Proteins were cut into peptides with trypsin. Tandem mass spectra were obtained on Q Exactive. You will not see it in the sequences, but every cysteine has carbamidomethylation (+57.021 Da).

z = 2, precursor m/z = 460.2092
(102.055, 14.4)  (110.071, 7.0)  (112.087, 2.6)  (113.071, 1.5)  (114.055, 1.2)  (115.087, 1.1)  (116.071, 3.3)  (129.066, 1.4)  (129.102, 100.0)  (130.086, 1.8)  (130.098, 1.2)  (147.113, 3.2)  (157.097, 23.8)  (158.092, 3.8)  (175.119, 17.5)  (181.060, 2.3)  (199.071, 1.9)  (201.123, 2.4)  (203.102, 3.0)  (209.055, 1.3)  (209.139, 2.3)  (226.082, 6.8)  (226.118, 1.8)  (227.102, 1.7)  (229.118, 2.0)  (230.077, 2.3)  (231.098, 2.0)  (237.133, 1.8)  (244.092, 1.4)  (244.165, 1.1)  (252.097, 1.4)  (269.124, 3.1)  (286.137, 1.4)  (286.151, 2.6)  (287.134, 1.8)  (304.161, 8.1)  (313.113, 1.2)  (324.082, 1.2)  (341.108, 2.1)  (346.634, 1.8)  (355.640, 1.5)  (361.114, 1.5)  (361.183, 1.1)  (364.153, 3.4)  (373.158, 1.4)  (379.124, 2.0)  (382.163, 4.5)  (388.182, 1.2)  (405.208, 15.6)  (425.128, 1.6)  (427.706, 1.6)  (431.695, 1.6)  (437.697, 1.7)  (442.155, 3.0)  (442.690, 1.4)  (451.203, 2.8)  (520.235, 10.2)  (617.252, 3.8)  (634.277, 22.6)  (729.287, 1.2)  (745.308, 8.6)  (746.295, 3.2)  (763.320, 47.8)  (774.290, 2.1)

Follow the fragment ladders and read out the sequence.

Precursor (2+) at m/z 460.2092: neutral mass 918.404 Da.

y series, C-terminal residue first, counted from water plus a proton (19.018):
y1 175.119: +156.101 = R
y2 304.161: +129.042 = E
y3 405.208: +101.047 = T
y4 520.235: +115.027 = D
y5 634.277: +114.042 = N
y6 763.320: +129.043 = E
Between the last y ion and the whole peptide (MH+): 156.09 = a mass that would fit R, or G + V

b ions in order from the N-terminus, measured from a proton (1.007):
b? 157.097: +156.090 = a mass that would fit R, or G + V
b? 286.137: +129.040 = E

Partial sequence: [gap 156.090]ENDTER.

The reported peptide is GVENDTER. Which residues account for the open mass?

Gap 156.090 -> GV (156.090)
The whole peptide comes to 918.404 Da, against 918.404 measured.

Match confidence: high
Peak assignments: 102.055 imm. E, 112.087 imm. R-NH3, 129.102 a2, 157.097 b2, 158.092 y1-NH3, 175.119 y1, 201.123 internal VE-CO, 203.102 internal TE-CO, 226.082 internal EN-H2O, 229.118 internal VE, 230.077 internal ND, 231.098 internal TE, 244.092 internal EN, 286.137 b3, 286.151 y2-H2O, 287.134 y2-NH3, 304.161 y2, 373.158 y6-H2O++, 382.163 y6++, 388.182 y3-NH3, 405.208 y3, 431.695 y7++, 451.203 parent-H2O++, 520.235 y4, 617.252 y5-NH3, 634.277 y5, 746.295 y6-NH3, 763.320 y6